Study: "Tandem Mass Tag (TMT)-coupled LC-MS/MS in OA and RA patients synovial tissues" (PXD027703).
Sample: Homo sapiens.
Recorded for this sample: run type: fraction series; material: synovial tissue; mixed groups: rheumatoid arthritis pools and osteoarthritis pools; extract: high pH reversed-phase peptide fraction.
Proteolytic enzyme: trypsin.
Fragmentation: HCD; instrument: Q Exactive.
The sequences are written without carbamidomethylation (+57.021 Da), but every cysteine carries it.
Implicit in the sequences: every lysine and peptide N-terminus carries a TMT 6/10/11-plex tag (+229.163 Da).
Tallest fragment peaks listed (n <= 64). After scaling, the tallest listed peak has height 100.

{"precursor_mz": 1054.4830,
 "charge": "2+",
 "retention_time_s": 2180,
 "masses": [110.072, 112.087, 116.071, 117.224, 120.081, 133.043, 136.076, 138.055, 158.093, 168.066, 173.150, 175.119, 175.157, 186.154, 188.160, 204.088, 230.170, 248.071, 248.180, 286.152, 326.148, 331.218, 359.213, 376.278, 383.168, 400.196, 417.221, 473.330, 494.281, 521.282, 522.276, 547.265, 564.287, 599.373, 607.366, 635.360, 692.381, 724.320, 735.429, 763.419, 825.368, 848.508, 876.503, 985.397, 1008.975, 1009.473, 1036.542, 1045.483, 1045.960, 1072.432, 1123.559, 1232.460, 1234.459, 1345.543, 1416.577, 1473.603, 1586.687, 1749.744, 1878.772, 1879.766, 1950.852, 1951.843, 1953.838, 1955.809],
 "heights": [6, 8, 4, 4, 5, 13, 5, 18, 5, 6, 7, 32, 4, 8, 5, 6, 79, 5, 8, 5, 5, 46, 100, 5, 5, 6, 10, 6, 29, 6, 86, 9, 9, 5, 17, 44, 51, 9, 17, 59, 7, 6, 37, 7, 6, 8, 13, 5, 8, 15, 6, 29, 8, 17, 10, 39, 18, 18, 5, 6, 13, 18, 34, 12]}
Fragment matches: 359.213 (b1+) | 522.276 (b2+) | 230.170 (whole tag) | 763.419 (b5+) | 692.381 (b4+) | 331.218 (a1+) | 635.360 (b3+) | 1473.603 (y13+) | 876.503 (b6+) | 175.119 (y1+) | 494.281 (a2+) | 1232.460 (y10+) | 1749.744 (y15+) | 1586.687 (y14+) | 735.429 (a5+) | 607.366 (a3+) | 1345.543 (y11+) | 1072.432 (y9+) | 1036.542 (b7+) | 133.043 (C(cam) immonium) | 1416.577 (y12+) | 417.221 (y4+) | 547.265 (y5-NH3+) | 564.287 (y5+) | 724.320 (y6+) | 112.087 (R-NH3 immonium) | 1045.960 (parent-NH3++) | 985.397 (y8+) | 825.368 (y7+) | 848.508 (a6+) | 1123.559 (b8+) | 400.196 (y4-NH3+) | 158.093 (y1-NH3+) | 120.081 (F immonium) | 136.076 (Y immonium) | 1045.483 (parent-H2O++) | 248.071 (internal CS) | 286.152 (y2-NH3+)
Assignment: EYLGAICSCTCFGGQR (99%)
Modified residues: only the fixed ones; Calculated mass: 2106.9488 Da; Error: +1.3 ppm; Explained intensity: 80%; Cleavages seen: 13 of 15; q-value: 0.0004; Protein match: Fibronectin (FN1, P02751); Precursor neutral mass: 2106.951 Da; Order taken from the database: G13-Q15